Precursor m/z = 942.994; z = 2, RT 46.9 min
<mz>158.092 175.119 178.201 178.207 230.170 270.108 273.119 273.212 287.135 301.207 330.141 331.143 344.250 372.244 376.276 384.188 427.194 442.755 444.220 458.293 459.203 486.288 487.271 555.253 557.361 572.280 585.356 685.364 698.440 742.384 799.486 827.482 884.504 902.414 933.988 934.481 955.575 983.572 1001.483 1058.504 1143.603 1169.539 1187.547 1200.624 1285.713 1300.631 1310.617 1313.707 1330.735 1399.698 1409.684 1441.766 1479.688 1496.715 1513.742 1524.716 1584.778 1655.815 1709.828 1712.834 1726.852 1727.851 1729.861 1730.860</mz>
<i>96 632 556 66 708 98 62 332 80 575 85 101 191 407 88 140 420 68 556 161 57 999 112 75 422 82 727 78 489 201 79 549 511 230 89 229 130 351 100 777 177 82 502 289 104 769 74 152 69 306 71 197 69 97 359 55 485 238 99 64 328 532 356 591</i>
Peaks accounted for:
175.119: y1 +R
444.220: y4 +PGD
572.280: y5 +Q
685.364: y6 +L
742.384: y7 +G
902.414: y8 +C(cam)
1001.483: y9 +V
1058.504: y10 +G
1187.547: y11 +E
1300.631: y12 +L
1399.698: y13 +V
1513.742: y14 +N
1584.778: y15 +A
301.207: b1 +(tmt)-A
372.244: b2 +A
486.288: b3 +N
585.356: b4 +V
698.440: b5 +L
827.482: b6 +E
884.504: b7 +G
983.572: b8 +V
1143.603: b9 +C(cam)
1200.624: b10 +G
1313.707: b11 +L
1441.766: b12 +Q
158.092: y1-NH3
273.119: y2-NH3
330.141: y3-NH3
427.194: y4-NH3
555.253: y5-NH3
1169.539: y11-H2O
1496.715: y14-NH3
273.212: a1
344.250: a2
458.293: a3
557.361: a4
799.486: a6
955.575: a8
1285.713: a11
933.988: precursor-H2O(2+)
934.481: precursor-NH3(2+)
270.108: internal PGD
331.143: internal C(cam)GL
459.203: internal C(cam)GLQ
230.170: cleaved tag
Sequence: (tmt)-AANVLEGVC(cam)GLQPGDR [99%]
PTMs: a TMT 6/10/11-plex tag on the N-terminus and carbamidomethylation on C9
Matched intensity: 79%
Bonds covered: 13 of 15
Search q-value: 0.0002
From protein: Acyl-coenzyme A synthetase ACSM5, mitochondrial (Acsm5, Q8BGA8)
Residues: 101-116

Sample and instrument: The sample was prepared from Mus musculus. Sample conditions: run type: fraction series; material: liver; genotype: Hlcs floxed; time: 24 h fasted; tmt mix: eGFP-injected control and iCre-injected Hlcs liver knockout; fraction: 2. Protease used: trypsin. The fragmentation method was HCD, and the measurements were made on Orbitrap Fusion Lumos.